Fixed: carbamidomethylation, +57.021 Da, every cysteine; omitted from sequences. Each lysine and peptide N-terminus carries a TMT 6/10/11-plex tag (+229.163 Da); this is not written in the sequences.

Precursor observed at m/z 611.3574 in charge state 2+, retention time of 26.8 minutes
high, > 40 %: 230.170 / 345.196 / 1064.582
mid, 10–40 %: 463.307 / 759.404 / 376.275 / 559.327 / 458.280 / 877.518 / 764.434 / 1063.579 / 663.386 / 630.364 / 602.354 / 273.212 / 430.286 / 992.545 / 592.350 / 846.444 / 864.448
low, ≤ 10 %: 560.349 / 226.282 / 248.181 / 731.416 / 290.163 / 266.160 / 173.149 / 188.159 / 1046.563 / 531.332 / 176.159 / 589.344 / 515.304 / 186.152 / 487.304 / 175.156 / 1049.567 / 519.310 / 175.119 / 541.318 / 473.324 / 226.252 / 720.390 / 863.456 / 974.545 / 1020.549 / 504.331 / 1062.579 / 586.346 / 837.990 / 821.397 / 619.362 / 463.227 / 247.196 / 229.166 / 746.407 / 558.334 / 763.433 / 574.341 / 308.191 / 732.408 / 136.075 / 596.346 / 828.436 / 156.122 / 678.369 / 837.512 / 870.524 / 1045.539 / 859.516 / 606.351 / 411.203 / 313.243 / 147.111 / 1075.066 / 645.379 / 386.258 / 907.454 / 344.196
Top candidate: DLTAESK [near certain, 99%]
Modifications: only the fixed ones; Chemical formula: C47[13C]8H94N10[15N]2O18; Explained intensity: 60%; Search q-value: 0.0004; Protein's organism: Homo sapiens; Observed mass: 1220.700 Da
Annotation:
230.170 whole tag
345.196 b(1)
376.275 y(1)
430.286 a(2)
458.280 b(2)
463.307 y(2)
531.332 a(3)
541.318 b(3)-H2O
559.327 b(3)
574.341 y(3)-H2O
592.350 y(3)
602.354 parent-H2O²⁺
630.364 b(4)
645.379 y(4)-H2O
663.386 y(4)
731.416 a(5)
759.404 b(5)
764.434 y(5)
828.436 b(6)-H2O
846.444 b(6)
877.518 y(6)

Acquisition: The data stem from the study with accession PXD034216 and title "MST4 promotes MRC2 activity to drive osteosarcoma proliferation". Sample origin: Homo sapiens. Recorded for this sample: strain: SaOS-2; material: osteosarcoma cells; tmt mix: MST4 overexpression and empty vector control, three replicates each. The digesting enzyme was trypsin. Fragmentation by HCD; spectra measured on Orbitrap Fusion.